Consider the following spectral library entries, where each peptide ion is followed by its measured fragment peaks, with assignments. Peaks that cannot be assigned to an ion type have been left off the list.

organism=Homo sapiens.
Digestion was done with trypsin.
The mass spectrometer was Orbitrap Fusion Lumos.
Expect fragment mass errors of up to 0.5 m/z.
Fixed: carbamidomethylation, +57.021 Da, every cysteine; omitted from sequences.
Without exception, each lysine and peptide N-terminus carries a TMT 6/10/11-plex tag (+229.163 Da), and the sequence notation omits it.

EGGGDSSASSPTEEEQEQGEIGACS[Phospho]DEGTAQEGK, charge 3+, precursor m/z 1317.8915
562.30=0.323 "y3"
645.30=0.356 "b5"
646.35=0.082 "b5 M+1"
673.48=0.075 "y4-17"
690.45=0.511 "y4"
809.78=0.509 "y13^2"
819.46=0.154 "b7"
866.40=0.147 "y14^2"
890.37=0.668 "b8"
891.47=0.272 "b8 M+1"
919.55=0.481 "y7"
959.44=0.467 "b9-18 or y16^2"
977.40=0.568 "b9"
978.48=0.229 "b9 M+1"
1023.69=0.645 "y17^2"
1046.62=0.329 "b19^2"
1048.48=0.214 "y8"
1064.49=1.000 "b10"
1065.36=0.393 "b10 M+1"
1167.50=0.469 "b21^2"
1231.62=0.348 "b23^2"
1391.59=0.469 "b13"
1392.54=0.232 "b13 M+1"
1395.91=0.138 "y23^2 or y24-98^2"
1488.56=0.397 "y25^2"
1520.70=0.319 "b14 or y13-98"
1531.57=0.334 "y26^2"
1561.89=0.124 "y28-98^2"
1567.21=0.206 "y27^2"
1587.29=0.143 "b29-18^2"
1649.61=0.225 "b15"
1711.97=0.106 "y30^2"
1739.78=0.073 "b33-98^2"
1797.71=0.086 "y33^2"
Probability: 0.99

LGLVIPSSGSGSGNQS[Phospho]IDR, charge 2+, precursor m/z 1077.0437
315.36=0.019 "a1"
343.23=0.041 "b1"
400.40=0.141 "b2"
472.23=0.046 "y4-98"
485.38=0.095 "a3"
513.47=0.342 "b3"
514.52=0.029 "b3 M+1"
584.44=0.078 "a4"
612.43=0.815 "b4"
665.87=0.039 "y14-98^2"
697.55=0.053 "a5"
714.51=0.033 "y6-98"
725.54=0.950 "b5"
909.53=0.074 "b7"
939.36=0.068 "y8-17"
1059.21=0.819 "y11-98"
1146.46=0.038 "y12-98"
1157.46=0.037 "y11"
1233.43=0.034 "y13-98"
1330.80=1.000 "y14-98"
1410.66=0.042 "y14-18"
1428.34=0.285 "y14"
1443.58=0.273 "y15-98"
1541.57=0.041 "y15"
1652.89=0.017 "b16-98"
Probability: 0.95

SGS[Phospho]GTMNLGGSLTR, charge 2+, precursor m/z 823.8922
317.28=0.051 "b1"
374.19=0.048 "b2"
375.18=0.016 "b2 M+1"
443.19=0.266 "b3-98"
500.30=0.034 "b4-98"
533.26=0.063 "y5"
573.40=0.039 "y6-17"
590.36=0.149 "y6"
601.55=0.053 "b5-98"
681.29=0.036 "b5-18"
703.51=0.097 "y7"
814.99=1.000 "p-18^2"
931.66=0.028 "y9-17"
944.60=0.045 "b7"
948.63=0.070 "y9"
959.48=0.101 "b8-98"
1016.37=0.046 "b9-98"
1049.78=0.034 "y10"
1057.50=0.030 "b8"
1073.54=0.039 "b10-98"
1106.50=0.302 "y11"
1160.74=0.041 "b11-98"
1232.61=0.084 "y13-98"
1255.57=0.029 "y12-18"
1371.69=0.032 "b12"
Probability: 0.95